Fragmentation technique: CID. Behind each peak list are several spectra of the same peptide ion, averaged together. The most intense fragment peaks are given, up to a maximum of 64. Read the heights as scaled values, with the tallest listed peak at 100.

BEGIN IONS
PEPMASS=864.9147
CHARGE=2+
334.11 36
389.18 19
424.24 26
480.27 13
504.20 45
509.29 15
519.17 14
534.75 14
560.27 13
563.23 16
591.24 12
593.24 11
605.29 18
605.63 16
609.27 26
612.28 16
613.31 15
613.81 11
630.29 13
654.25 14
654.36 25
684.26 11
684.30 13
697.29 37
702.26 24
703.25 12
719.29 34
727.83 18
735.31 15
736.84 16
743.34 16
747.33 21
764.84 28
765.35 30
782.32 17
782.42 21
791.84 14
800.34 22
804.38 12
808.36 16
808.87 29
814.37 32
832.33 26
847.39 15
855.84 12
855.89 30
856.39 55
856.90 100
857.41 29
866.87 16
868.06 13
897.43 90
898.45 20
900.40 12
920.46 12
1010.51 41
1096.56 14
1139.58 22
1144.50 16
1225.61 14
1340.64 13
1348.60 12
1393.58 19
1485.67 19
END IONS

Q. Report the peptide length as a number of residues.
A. Number of residues: 16.

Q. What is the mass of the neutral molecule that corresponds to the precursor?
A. 1727.815 Da; that is (m/z − 1.00728) times 2.

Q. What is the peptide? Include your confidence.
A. LSGMDSQIDQSSVHPK
Reliability: 0.99
Not ruled out: nothing close

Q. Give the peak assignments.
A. 480.27 y4, 654.36 y6, 782.42 y7, 897.43 y8, 1010.51 y9, 1225.61 y11, 613.31 y11^2, 1340.64 y12, 764.84 y14^2, 808.36 y15^2, 389.18 b4, 504.20 b5, 591.24 b6, 719.29 b7, 1348.60 b13, 1485.67 b14, 743.34 b14^2, 791.84 b15^2, 765.35 y7-NH3, 727.83 y13-NH3^2, 702.26 b7-NH3, 814.37 b8-H2O, 1144.50 b11-H2O, 855.89 prec-H2O^2, 856.39 prec-NH3^2, 613.81 y11^2 13C, 703.25 b7-NH3 13C, 808.87 y15^2 13C, 856.90 prec-NH3^2 13C, 857.41 prec-NH3^2 13C2

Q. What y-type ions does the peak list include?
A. y4, y6, y7, y8, y9, y11, y12, y14 and y15.